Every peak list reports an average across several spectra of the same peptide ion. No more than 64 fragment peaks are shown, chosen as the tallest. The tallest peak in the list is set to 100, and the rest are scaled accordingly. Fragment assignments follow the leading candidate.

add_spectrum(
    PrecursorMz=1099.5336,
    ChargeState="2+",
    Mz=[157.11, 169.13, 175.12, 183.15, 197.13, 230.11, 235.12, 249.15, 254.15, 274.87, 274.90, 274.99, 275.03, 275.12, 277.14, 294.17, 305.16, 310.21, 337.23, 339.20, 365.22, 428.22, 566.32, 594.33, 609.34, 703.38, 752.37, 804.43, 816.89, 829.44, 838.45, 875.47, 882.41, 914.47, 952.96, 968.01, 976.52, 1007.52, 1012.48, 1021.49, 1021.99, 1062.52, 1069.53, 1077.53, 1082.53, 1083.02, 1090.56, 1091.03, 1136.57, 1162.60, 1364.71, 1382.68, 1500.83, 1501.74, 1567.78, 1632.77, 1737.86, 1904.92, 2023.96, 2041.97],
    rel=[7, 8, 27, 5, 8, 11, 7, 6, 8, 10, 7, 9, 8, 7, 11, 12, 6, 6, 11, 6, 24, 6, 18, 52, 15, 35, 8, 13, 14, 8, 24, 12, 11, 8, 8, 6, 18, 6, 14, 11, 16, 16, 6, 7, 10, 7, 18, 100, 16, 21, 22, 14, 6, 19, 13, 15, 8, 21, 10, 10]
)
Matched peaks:
175.12 → y1 +R
566.32 → y4 +MLF
1062.52 → y8
1904.92 → y16
952.96 → y16^2
2041.97 → y17 +H
1021.49 → y17^2
294.17 → b2 +RH
1007.52 → b9
1136.57 → b10 +E
1632.77 → b14
816.89 → b14^2
882.41 → b15^2 +M
2023.96 → b17 +LF
1012.48 → b17^2
157.11 → y1-H2O
305.16 → y2-NH3
277.14 → b2-NH3
1091.03 → precursor-NH3^2
235.12 → int. HP
1021.99 → y17^2 iso1
Candidate: RHPAGNQFVEYFGEMLFR
Confidence: probable, 90%
Alternative assignments: -
PTMs: none | Elemental formula: C101H144N28O26S | Calculated monoisotopic mass: 2197.0527 Da | Backbone bonds with an ion: 7 of 17 | Residues whose order the peaks leave open: P3-V9, Y11-E14, L16-F17

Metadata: Derived from Escherichia coli. Method used for fragmentation: HCD.